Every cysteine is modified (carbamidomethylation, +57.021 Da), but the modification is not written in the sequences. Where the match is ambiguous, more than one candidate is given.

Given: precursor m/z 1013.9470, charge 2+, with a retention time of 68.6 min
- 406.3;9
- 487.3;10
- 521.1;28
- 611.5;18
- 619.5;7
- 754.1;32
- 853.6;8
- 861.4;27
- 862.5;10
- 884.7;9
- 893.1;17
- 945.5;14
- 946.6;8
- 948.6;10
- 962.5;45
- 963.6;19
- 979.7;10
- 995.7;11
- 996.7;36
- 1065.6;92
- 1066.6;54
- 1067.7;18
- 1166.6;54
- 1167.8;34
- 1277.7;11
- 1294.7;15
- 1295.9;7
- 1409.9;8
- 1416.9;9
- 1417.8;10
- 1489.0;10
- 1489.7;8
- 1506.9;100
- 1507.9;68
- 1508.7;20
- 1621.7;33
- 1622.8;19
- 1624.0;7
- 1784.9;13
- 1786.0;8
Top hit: NQYDPDQTPDEIYEATK - 99%
Molecular formula: C87H127N21O35 | Theoretical neutral mass: 2025.8803 Da | Precursor error: -0.4 ppm | Protein: Osmoprotectant transport system substrate-binding protein (HNR31_003633, A0A7V9ZAD5) | Protein's organism: Thermaerobacillus caldiproteolyticus | Residues whose order the peaks leave open: N1-Q2, P9-D10, E11-I12, Y13-K17
Peak annotations:
- 406.3;9 (b3)
- 487.3;10 (none)
- 521.1;28 (b4)
- 611.5;18 (y5)
- 619.5;7 (none)
- 754.1;32 (y13++)
- 853.6;8 (y7)
- 861.4;27 (b7)
- 862.5;10 (b7 M+1)
- 884.7;9 (none)
- 893.1;17 (y15++)
- 945.5;14 (b8-NH3)
- 946.6;8 (b8-NH3 M+1)
- 948.6;10 (none)
- 962.5;45 (b8)
- 963.6;19 (b8 M+1)
- 979.7;10 (none)
- 995.7;11 (none)
- 996.7;36 (none)
- 1065.6;92 (y9)
- 1066.6;54 (y9 M+1)
- 1067.7;18 (none)
- 1166.6;54 (y10)
- 1167.8;34 (y10 M+1)
- 1277.7;11 (y11-NH3)
- 1294.7;15 (y11)
- 1295.9;7 (y11 M+1)
- 1409.9;8 (y12)
- 1416.9;9 (none)
- 1417.8;10 (none)
- 1489.0;10 (none)
- 1489.7;8 (none)
- 1506.9;100 (y13)
- 1507.9;68 (y13 M+1)
- 1508.7;20 (none)
- 1621.7;33 (y14)
- 1622.8;19 (y14 M+1)
- 1624.0;7 (none)
- 1784.9;13 (y15)
- 1786.0;8 (y15 M+1)

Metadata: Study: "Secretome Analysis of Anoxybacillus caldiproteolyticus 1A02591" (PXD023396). Source organism: Thermaerobacillus caldiproteolyticus. Recorded for this sample: strain: 1A02591; material: culture supernatant (secretome); medium: casein medium (0.3% casein, 0.2% yeast extract, artificial seawater, pH 7.5); time: 12 h growth at 55°C; extract: TCA/acetone precipitated proteins, trypsin digest; genome: JAEILW000000000. Digest: trypsin. Measured on LTQ Orbitrap Elite (CID). Expect fragment mass errors of up to 0.5 m/z.